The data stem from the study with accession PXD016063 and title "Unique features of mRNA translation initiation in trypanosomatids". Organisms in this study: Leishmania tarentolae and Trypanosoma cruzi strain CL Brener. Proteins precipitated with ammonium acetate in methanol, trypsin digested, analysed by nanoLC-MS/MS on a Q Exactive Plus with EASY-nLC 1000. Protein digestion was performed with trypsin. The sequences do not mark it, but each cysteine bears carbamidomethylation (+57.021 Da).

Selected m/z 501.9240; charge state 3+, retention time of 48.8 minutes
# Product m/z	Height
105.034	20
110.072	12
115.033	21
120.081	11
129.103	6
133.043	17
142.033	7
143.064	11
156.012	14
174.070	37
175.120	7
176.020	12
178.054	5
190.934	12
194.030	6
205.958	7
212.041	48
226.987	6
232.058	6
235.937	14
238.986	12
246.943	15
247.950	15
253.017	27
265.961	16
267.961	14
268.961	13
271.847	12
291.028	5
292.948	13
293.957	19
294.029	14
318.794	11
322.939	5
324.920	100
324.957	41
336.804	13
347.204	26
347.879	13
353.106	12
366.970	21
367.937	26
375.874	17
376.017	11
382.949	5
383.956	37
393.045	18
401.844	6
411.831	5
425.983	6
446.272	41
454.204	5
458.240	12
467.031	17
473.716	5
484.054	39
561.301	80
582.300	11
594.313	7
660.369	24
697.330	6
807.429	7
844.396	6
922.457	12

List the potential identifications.
* SGTAHKN[+0.9840]FVDVATR, very high, 99%

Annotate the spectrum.
110.072 [H immonium] | 120.081 [F immonium] | 175.120 [y1] | 347.204 [y3] | 446.272 [y4] | 454.204 [b5] | 561.301 [y5] | 582.300 [b6] | 594.313 [y10²⁺] | 660.369 [y6] | 697.330 [b7] | 807.429 [y7] | 844.396 [b8] | 922.457 [y8]